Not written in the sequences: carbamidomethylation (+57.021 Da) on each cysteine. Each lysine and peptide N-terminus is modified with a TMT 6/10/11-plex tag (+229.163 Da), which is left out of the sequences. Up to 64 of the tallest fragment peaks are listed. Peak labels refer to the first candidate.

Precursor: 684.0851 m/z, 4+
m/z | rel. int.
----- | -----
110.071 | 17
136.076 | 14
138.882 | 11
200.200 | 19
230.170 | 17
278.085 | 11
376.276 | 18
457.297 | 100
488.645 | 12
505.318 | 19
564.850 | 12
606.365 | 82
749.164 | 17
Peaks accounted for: 110.071 = immonium H | 136.076 = immonium Y | 230.170 = tag ion | 376.276 = y1 | 457.297 = b2 | 505.318 = y2 | 606.365 = y3
ID: INPYM(ox)SS(ph)PCHIEM(ox)ILTEK
Conf.: 45%
Next best: INPYM(ox)S(ph)SPCHIEM(ox)ILTEK (10%); INPY(ph)M(ox)SSPCHIEM(ox)ILTEK (5%)

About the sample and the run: Material from Mus musculus was analysed. Sample details: method: TMT labelled, phosphopeptide enrichment, LC-MS/MS. Proteolysis was carried out with trypsin. Fragmentation was done with HCD.